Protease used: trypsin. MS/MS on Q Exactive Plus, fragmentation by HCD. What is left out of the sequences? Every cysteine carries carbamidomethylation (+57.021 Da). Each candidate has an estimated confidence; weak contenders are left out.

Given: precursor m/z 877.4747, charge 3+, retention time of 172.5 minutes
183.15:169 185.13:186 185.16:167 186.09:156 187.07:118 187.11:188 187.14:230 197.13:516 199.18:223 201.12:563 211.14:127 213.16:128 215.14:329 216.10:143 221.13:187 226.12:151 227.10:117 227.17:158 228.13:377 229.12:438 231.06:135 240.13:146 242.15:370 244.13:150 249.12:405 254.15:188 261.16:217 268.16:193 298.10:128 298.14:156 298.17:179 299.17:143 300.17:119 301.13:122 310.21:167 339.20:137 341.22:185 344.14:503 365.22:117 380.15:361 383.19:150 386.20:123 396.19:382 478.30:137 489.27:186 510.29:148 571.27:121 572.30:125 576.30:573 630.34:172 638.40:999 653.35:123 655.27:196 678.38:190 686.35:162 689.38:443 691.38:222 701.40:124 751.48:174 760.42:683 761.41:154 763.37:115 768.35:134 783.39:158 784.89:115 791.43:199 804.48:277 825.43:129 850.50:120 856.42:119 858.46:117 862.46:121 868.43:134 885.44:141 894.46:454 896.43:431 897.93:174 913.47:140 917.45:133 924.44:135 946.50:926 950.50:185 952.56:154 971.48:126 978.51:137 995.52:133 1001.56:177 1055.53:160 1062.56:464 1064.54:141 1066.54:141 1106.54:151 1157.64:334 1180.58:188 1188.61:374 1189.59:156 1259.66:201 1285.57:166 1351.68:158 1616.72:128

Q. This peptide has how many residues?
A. 24 residues long.

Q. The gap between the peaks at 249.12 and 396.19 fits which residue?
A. The match is phenylalanine (F): gap 147.07, residue mass 147.07.

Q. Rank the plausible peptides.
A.
1. TFFLQSGLPAPVLAEIWALSDLNK: highly likely

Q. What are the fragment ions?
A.
a2: 221.13
y2-NH3: 244.13
b2: 249.12
y2: 261.16
GLP internal: 268.16
PVL internal: 310.21
GLPA internal: 339.20
PAPV internal: 365.22
LQSG internal: 386.20
b3: 396.19
PAPVL internal: 478.30
y4: 489.27
PVLAE internal: 510.29
y5: 576.30
y11²⁺: 630.34
y6: 689.38
y7: 760.42
b7-H2O: 763.37
b8: 894.46
y8: 946.50
b10: 1062.56
y10: 1188.61
y11: 1259.66

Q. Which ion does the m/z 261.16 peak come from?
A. The signal at m/z 261.16 is annotated y2: the last 2 residues (NK), charge 1+.

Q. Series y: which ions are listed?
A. y2, y4, y5, y6, y7, y8, y10 and y11.